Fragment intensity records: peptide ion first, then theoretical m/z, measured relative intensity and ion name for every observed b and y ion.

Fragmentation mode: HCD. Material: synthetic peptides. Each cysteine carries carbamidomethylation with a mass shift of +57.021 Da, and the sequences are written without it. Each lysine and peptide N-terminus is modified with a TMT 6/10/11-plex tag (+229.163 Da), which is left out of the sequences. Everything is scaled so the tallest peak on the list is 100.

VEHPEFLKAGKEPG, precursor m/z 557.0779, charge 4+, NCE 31
173.092 8 y2
298.174 10 b3++
329.239 3 b1
346.700 1 b4++
411.221 22 b5++
458.281 30 b2
468.959 2 y9+++
480.287 10 b8+++
484.756 7 b6++
503.966 5 b9+++
522.973 1 b10+++
544.324 100 y11+++
572.858 24 y7++
590.010 2 y12+++
595.340 82 b3
629.400 15 y8++
633.024 2 y13+++
642.059 1 b11+++
659.393 2 y4
685.073 4 b12+++
702.934 39 y9++
716.414 9 y5
717.424 3 b13+++
767.456 11 y10++
787.451 10 y6
815.982 14 y11++

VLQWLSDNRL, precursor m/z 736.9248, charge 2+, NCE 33
288.203 3 y2
329.239 34 b1
402.246 100 y3
442.323 19 b2
517.273 2 y4
570.381 25 b3
604.305 7 y5
671.377 15 b9++
717.389 7 y6
756.461 15 b4
869.545 11 b5
903.468 9 y7
956.577 4 b6
1031.527 8 y8
1071.604 36 b7
1144.611 15 y9
1185.646 2 b8

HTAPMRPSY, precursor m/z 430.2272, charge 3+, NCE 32
182.081 3 y1
184.118 14 b1++
234.642 19 b2++
269.113 1 y2
270.161 3 b3++
366.166 5 y3
367.229 37 b1
375.684 21 y6++
468.277 17 b2
522.267 7 y4
539.314 10 b3
653.308 28 y5
750.360 100 y6
821.397 5 y7
922.445 1 y8

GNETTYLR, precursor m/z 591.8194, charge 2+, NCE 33
175.119 100 y1
287.192 8 b1
288.203 6 y2
401.235 6 b2
451.266 3 y3
530.277 21 b3
552.314 4 y4
631.325 9 b4
653.362 13 y5
732.373 23 b5
782.404 2 y6
895.436 22 b6
896.447 13 y7
1008.520 13 b7

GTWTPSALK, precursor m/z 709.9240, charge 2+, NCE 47
287.192 57 b1
376.276 71 y1
388.239 100 b2
489.360 22 y2
560.397 14 y3
574.319 47 b3
675.366 23 b4
744.482 25 y5
845.529 4 y6
859.451 5 b6
930.488 2 b7

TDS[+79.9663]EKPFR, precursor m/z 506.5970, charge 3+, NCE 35
175.119 100 y1
331.218 7 b1
388.753 38 y4++
419.240 33 y3
446.245 34 b2
453.274 38 y5++
536.773 14 y6++
550.275 30 b5++
672.336 5 b7++

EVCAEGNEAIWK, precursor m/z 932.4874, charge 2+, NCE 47
359.213 100 b1
376.276 30 y1
458.281 32 b2
562.355 21 y2
618.312 30 b3
675.439 3 y3
689.349 13 b4
746.476 2 y4
818.392 10 b5
875.413 6 b6
989.456 9 b7
1118.499 6 b8
1189.536 2 b9

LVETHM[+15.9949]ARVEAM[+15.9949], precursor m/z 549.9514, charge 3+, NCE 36
166.053 45 y1
237.090 15 y2
343.254 26 b1
405.240 44 b5++
442.323 39 b2
478.757 7 b6++
488.721 5 y8++
514.276 9 b7++
571.365 100 b3
592.326 5 b8++
621.302 3 y5
672.413 90 b4
692.340 25 y6
706.382 20 b10++
741.900 9 b11++
809.472 3 b5
839.375 11 y7

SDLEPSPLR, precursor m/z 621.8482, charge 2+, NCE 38
175.119 100 y1
288.203 2 y2
317.202 15 b1
385.256 14 y3
432.229 82 b2
472.288 2 y4
545.313 26 b3
569.341 94 y5
674.356 74 b4
698.383 4 y6
771.409 4 b5
811.467 26 y7
858.441 21 b6
926.494 5 y8
1068.578 6 b8

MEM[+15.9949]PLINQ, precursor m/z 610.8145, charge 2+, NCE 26
147.076 18 y1
261.119 53 y2
374.203 7 y3
490.253 3 b2
584.340 5 y5
637.289 58 b3
847.426 70 b5
960.510 100 b6
1074.552 24 b7

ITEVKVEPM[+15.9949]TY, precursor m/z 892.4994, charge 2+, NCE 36
182.081 2 y1
283.129 4 y2
343.254 24 b1
430.164 3 y3
444.302 8 b2
515.339 35 b5++
527.217 9 y4
564.873 30 b6++
573.345 30 b3
629.395 100 b7++
672.413 26 b4
677.921 22 b8++
751.439 6 b9++
801.962 3 b10++
1029.671 24 b5
1128.739 16 b6
1257.782 24 b7
1441.745 2 y10

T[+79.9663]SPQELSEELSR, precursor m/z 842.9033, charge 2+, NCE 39
175.119 100 y1
262.151 25 y2
375.235 67 y3
411.184 42 b1
498.216 13 b2
504.278 61 y4
633.320 11 y5
720.352 37 y6
723.328 10 b4
833.436 42 y7
852.370 14 b5
962.479 29 y8
965.454 6 b6
1090.537 9 y9
1187.590 56 y10
1274.622 39 y11